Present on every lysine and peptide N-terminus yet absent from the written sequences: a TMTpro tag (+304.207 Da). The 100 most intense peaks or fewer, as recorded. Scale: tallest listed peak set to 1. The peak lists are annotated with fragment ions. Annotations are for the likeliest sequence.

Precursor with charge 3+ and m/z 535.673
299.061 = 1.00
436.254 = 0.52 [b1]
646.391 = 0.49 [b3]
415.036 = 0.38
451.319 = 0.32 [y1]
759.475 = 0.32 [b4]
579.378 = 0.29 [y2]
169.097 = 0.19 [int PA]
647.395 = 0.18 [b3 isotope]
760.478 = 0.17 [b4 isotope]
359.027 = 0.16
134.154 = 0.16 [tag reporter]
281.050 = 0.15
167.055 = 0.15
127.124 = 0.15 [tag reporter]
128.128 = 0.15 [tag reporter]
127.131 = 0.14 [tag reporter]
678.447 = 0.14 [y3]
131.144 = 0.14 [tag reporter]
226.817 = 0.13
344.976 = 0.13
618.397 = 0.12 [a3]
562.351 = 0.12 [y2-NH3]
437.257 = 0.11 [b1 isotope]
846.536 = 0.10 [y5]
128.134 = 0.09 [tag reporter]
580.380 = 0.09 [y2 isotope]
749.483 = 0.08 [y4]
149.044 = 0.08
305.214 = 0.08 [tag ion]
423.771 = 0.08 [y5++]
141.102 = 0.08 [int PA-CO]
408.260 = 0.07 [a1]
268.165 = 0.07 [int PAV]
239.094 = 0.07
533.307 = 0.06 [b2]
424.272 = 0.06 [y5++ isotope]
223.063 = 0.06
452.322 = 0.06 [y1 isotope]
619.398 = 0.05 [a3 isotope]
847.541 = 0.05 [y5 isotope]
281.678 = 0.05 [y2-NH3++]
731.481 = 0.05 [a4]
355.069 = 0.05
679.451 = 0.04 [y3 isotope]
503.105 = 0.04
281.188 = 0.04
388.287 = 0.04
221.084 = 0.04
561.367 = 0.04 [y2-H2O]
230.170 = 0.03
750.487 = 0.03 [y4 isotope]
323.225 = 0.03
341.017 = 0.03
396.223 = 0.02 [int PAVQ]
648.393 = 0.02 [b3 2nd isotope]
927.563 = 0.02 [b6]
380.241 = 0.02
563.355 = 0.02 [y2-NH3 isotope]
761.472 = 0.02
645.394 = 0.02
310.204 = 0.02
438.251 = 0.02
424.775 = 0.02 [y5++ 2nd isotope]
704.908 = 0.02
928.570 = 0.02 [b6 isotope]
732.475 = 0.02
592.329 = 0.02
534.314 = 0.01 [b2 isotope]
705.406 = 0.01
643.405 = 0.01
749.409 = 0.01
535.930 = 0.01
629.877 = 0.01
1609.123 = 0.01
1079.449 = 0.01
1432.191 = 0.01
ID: MPILPAVQK, probability 0.99
Calculated monoisotopic mass: 1603.9981 Da; Cleavages seen: 8 of 8

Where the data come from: Digestion: trypsin. The instrument in this experiment was Orbitrap Fusion Lumos.